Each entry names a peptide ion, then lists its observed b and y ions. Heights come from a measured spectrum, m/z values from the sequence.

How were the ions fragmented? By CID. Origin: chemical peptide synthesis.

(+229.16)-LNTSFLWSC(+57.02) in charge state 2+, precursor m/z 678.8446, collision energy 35
m/z 266.081, intensità 42 (y2)
m/z 343.254, intensità 9 (b1)
m/z 452.160, intensità 43 (y3)
m/z 457.297, intensità 5 (b2)
m/z 558.345, intensità 2 (b3)
m/z 565.244, intensità 17 (y4)
m/z 645.377, intensità 13 (b4)
m/z 712.312, intensità 6 (y5)
m/z 792.445, intensità 15 (b5)
m/z 799.344, intensità 3 (y6)
m/z 905.529, intensità 53 (b6)
m/z 1091.609, intensità 100 (b7)
m/z 1178.641, intensità 15 (b8)

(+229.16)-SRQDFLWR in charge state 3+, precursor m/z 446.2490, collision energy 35
m/z 175.119, intensità 6 (y1)
m/z 237.645, intensità 7 (y3++)
m/z 301.185, intensità 5 (b3++)
m/z 311.179, intensità 4 (y4++)
m/z 317.202, intensità 2 (b1)
m/z 358.698, intensità 100 (b4++)
m/z 361.198, intensità 11 (y2)
m/z 432.722, intensità 12 (y6++)
m/z 473.303, intensità 3 (b2)
m/z 474.282, intensità 15 (y3)
m/z 488.774, intensità 23 (b6++)
m/z 581.814, intensità 26 (b7++)
m/z 621.351, intensità 47 (y4)
m/z 736.378, intensità 4 (y5)
m/z 864.436, intensità 2 (y6)
m/z 976.541, intensità 2 (b6)

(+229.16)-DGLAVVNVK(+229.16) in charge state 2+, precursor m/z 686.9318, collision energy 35
m/z 345.197, intensità 25 (b1)
m/z 376.276, intensità 38 (y1)
m/z 402.219, intensità 16 (b2)
m/z 475.344, intensità 22 (y2)
m/z 486.326, intensità 2 (y7++)
m/z 514.837, intensità 2 (y8++)
m/z 515.303, intensità 47 (b3)
m/z 586.340, intensità 100 (b4)
m/z 589.387, intensità 50 (y3)
m/z 784.477, intensità 33 (b6)
m/z 787.524, intensità 36 (y5)
m/z 858.561, intensità 44 (y6)
m/z 898.520, intensità 26 (b7)
m/z 971.645, intensità 6 (y7)
m/z 997.588, intensità 22 (b8)
m/z 1028.667, intensità 29 (y8)

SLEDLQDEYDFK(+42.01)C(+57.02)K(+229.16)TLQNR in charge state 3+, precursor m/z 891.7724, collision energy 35
m/z 289.162, intensità 2 (y2)
m/z 316.180, intensità 1 (y5++)
m/z 330.166, intensità 3 (b3)
m/z 417.220, intensità 10 (y3)
m/z 445.193, intensità 6 (b4)
m/z 494.809, intensità 5 (y6++)
m/z 530.305, intensità 12 (y4)
m/z 558.277, intensità 11 (b5)
m/z 574.824, intensità 18 (y7++)
m/z 631.352, intensità 16 (y5)
m/z 659.877, intensità 21 (y8++)
m/z 686.336, intensità 15 (b6)
m/z 733.411, intensità 25 (y9++)
m/z 763.338, intensità 7 (b12++)
m/z 790.924, intensità 33 (y10++)
m/z 801.362, intensità 22 (b7)
m/z 843.354, intensità 12 (b13++)
m/z 872.456, intensità 47 (y11++)
m/z 930.405, intensità 7 (b8)
m/z 936.977, intensità 31 (y12++)
m/z 988.610, intensità 8 (y6)
m/z 994.491, intensità 100 (y13++)
m/z 1021.983, intensità 9 (b14++)
m/z 1058.520, intensità 86 (y14++)
m/z 1072.506, intensità 13 (b15++)
m/z 1093.468, intensità 9 (b9)
m/z 1115.062, intensità 21 (y15++)
m/z 1129.048, intensità 11 (b16++)
m/z 1148.641, intensità 15 (y7)
m/z 1172.576, intensità 58 (y16++)
m/z 1193.078, intensità 7 (b17++)
m/z 1208.495, intensità 6 (b10)
m/z 1237.097, intensità 26 (y17++)
m/z 1250.099, intensità 17 (b18++)
m/z 1293.639, intensità 5 (y18++)
m/z 1318.746, intensità 3 (y8)
m/z 1355.564, intensità 4 (b11)
m/z 1465.815, intensità 2 (y9)
m/z 1525.669, intensità 3 (b12)

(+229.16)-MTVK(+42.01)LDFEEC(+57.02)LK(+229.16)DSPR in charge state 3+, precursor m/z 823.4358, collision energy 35
m/z 272.172, intensità 1 (y2)
m/z 359.204, intensità 24 (y3)
m/z 361.211, intensità 4 (b1)
m/z 366.220, intensità 1 (b4++)
m/z 416.248, intensità 2 (y5++)
m/z 462.258, intensità 4 (b2)
m/z 472.790, intensità 2 (y6++)
m/z 474.231, intensità 3 (y4)
m/z 552.805, intensità 8 (y7++)
m/z 561.327, intensità 7 (b3)
m/z 617.327, intensità 11 (y8++)
m/z 618.331, intensità 2 (b8++)
m/z 682.852, intensità 1 (b9++)
m/z 731.432, intensità 13 (b4)
m/z 755.382, intensità 55 (y10++)
m/z 762.867, intensità 6 (b10++)
m/z 831.489, intensità 3 (y5)
m/z 844.516, intensità 6 (b5)
m/z 869.438, intensità 5 (y12++)
m/z 944.573, intensità 3 (y6)
m/z 954.490, intensità 9 (y13++)
m/z 959.543, intensità 32 (b6)
m/z 998.038, intensità 5 (b12++)
m/z 1004.025, intensità 7 (y14++)
m/z 1054.548, intensità 15 (y15++)
m/z 1055.552, intensità 100 (b13++)
m/z 1099.068, intensità 6 (b14++)
m/z 1104.603, intensità 2 (y7)
m/z 1106.612, intensità 3 (b7)
m/z 1147.594, intensità 14 (b15++)
m/z 1233.646, intensità 2 (y8)
m/z 1235.654, intensità 4 (b8)
m/z 1362.688, intensità 2 (y9)
m/z 1364.697, intensità 3 (b9)
m/z 1509.757, intensità 1 (y10)

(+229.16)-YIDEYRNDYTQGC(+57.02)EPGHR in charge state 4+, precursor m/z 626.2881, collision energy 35
m/z 199.103, intensità 2 (y5+++)
m/z 233.630, intensità 14 (y4++)
m/z 298.151, intensità 2 (y5++)
m/z 312.178, intensità 3 (y2)
m/z 314.140, intensità 1 (y8+++)
m/z 369.199, intensità 9 (y3)
m/z 378.166, intensità 5 (y6++)
m/z 393.234, intensità 2 (b1)
m/z 402.177, intensità 3 (y10+++)
m/z 406.677, intensità 10 (y7++)
m/z 440.519, intensità 2 (y11+++)
m/z 466.252, intensità 100 (y4)
m/z 470.706, intensità 5 (y8++)
m/z 478.534, intensità 5 (y12+++)
m/z 506.318, intensità 16 (b2)
m/z 521.230, intensità 17 (y9++)
m/z 530.567, intensità 4 (y13+++)
m/z 535.279, intensità 13 (b6++)
m/z 584.922, intensità 44 (y14+++)
m/z 592.301, intensità 20 (b7++)
m/z 595.295, intensità 23 (y5)
m/z 602.762, intensità 14 (y10++)
m/z 621.345, intensità 21 (b3)
m/z 649.814, intensità 32 (b8++)
m/z 660.275, intensità 2 (y11++)
m/z 666.278, intensità 3 (y16+++)
m/z 703.973, intensità 5 (y17+++)
m/z 717.297, intensità 7 (y12++)
m/z 731.346, intensità 83 (b9++)
m/z 750.387, intensità 22 (b4)
m/z 755.325, intensità 14 (y6)
m/z 776.678, intensità 17 (b17+++)
m/z 781.870, intensità 54 (b10++)
m/z 795.347, intensità 5 (y13++)
m/z 812.347, intensità 33 (y7)
m/z 845.899, intensità 56 (b11++)
m/z 874.410, intensità 40 (b12++)
m/z 876.879, intensità 4 (y14++)
m/z 940.405, intensità 6 (y8)
m/z 941.400, intensità 4 (y15++)
m/z 954.425, intensità 16 (b13++)
m/z 1018.947, intensità 33 (b14++)
m/z 1055.456, intensità 1 (y17++)
m/z 1095.984, intensità 10 (b16++)

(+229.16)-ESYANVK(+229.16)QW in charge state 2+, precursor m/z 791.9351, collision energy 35
m/z 359.213, intensità 17 (b1)
m/z 446.245, intensità 13 (b2)
m/z 487.785, intensità 2 (y6++)
m/z 569.316, intensità 1 (y7++)
m/z 609.308, intensità 19 (b3)
m/z 612.832, intensità 2 (y8++)
m/z 625.861, intensità 56 (b7++)
m/z 680.345, intensità 22 (b4)
m/z 689.890, intensità 86 (b8++)
m/z 690.414, intensità 100 (y3)
m/z 794.388, intensità 7 (b5)
m/z 893.457, intensità 23 (b6)
m/z 903.525, intensità 19 (y5)
m/z 974.562, intensità 20 (y6)
m/z 1137.625, intensità 14 (y7)
m/z 1224.657, intensità 32 (y8)
m/z 1250.714, intensità 4 (b7)